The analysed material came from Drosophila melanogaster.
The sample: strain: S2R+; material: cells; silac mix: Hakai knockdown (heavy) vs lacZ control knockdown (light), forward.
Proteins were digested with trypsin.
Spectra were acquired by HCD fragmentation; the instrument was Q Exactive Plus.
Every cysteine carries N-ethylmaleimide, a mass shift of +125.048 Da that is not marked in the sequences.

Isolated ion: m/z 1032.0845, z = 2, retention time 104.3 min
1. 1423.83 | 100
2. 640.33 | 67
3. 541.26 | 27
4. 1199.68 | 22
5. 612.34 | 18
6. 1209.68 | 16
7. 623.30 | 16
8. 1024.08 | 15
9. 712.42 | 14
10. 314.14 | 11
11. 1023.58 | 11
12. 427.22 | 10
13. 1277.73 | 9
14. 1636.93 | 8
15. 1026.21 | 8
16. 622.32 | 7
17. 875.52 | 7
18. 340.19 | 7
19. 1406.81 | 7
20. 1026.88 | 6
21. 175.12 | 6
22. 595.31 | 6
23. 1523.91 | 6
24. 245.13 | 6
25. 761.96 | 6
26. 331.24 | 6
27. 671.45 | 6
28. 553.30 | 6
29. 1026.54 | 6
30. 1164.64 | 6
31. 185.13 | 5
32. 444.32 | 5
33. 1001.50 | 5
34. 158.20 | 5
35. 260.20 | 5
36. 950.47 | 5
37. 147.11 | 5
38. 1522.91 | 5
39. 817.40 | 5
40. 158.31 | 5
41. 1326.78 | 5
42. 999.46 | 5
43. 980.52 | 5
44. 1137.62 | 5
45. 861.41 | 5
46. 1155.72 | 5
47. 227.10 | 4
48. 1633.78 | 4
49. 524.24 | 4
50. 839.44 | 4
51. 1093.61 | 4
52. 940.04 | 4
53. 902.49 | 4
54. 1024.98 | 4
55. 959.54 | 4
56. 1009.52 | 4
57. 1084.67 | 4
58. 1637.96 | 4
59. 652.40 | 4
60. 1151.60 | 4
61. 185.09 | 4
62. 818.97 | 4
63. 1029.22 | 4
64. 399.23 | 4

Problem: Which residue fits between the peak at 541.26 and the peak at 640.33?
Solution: A gap of 99.07 fits valine (V), residue mass 99.07.

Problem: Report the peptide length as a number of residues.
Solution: Its length is 20 residues.

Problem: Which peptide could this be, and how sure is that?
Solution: SPELNVPGNAGLKDQVLALK
Reliability: confident

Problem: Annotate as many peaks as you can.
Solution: y1 (147.11), y2 (260.20), y3 (331.24), y4 (444.32), y6 (671.45), y10 (1084.67), y11 (1155.72), y13 (1326.78), y14 (1423.83), y14²⁺ (712.42), y15 (1522.91), y15²⁺ (761.96), y16 (1636.93), y16²⁺ (818.97), y17²⁺ (875.52), y18²⁺ (940.04), b2 (185.09), b3 (314.14), b4 (427.22), b5 (541.26), b6 (640.33), b18²⁺ (902.49), y14-NH3 (1406.81), b5-NH3 (524.24), b6-H2O (622.32), b6-NH3 (623.30), a4 (399.23), a6 (612.34), int. LA (185.13), int. PE (227.10), int. PEL (340.19), int. PELNV (553.30), y15 isotope (1523.91)

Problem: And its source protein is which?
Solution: Carboxylic ester hydrolase (alpha-Est7, Q9VIB5), residues 177 to 196.